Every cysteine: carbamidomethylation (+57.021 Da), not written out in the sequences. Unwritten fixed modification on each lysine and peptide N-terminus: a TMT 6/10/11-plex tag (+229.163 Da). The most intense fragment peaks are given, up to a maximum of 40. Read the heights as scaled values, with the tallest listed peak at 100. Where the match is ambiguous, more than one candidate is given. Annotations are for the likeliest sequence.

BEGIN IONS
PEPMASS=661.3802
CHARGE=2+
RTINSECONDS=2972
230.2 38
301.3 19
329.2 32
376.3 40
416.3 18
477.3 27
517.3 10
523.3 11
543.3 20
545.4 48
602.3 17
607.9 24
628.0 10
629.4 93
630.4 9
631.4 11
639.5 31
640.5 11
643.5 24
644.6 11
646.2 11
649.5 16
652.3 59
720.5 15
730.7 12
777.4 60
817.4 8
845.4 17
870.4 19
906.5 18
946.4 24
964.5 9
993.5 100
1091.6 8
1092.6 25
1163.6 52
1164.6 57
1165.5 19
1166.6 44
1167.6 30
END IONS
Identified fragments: 376.3 = y1, 477.3 = y2, 720.5 = y4, 777.4 = y5, 906.5 = y6, 993.5 = y7, 329.2 = b1, 416.3 = b2, 545.4 = b3, 602.3 = b4, 845.4 = b6, 946.4 = b7, 301.3 = a1, 517.3 = a3, 631.4 = a5, 817.4 = a6, 652.3 = precursor-H2O 2+
Call: VSEGGWTK
Confidence: 99%
Mods: only the fixed ones | Calculated monoisotopic mass: 1320.7443 Da | Precursor error: +1.1 ppm | Cleavages seen: 6 of 7 | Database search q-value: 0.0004 | Precursor neutral mass: 1320.746 Da

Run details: Species of origin: Homo sapiens. Conditions of this sample: run type: fraction series; strain: Jurkat; material: cells; health: T-cell acute lymphoblastic leukemia cell line; time: 4 hours; tmt channels: vehicle (DMSO) x3, ALV1 1 µM, ALV2 1 µM; fraction: 1. The protease here was trypsin. MS/MS on Orbitrap Fusion Lumos, fragmentation by CID. Fragment masses are of low resolution, good to about 0.5 m/z.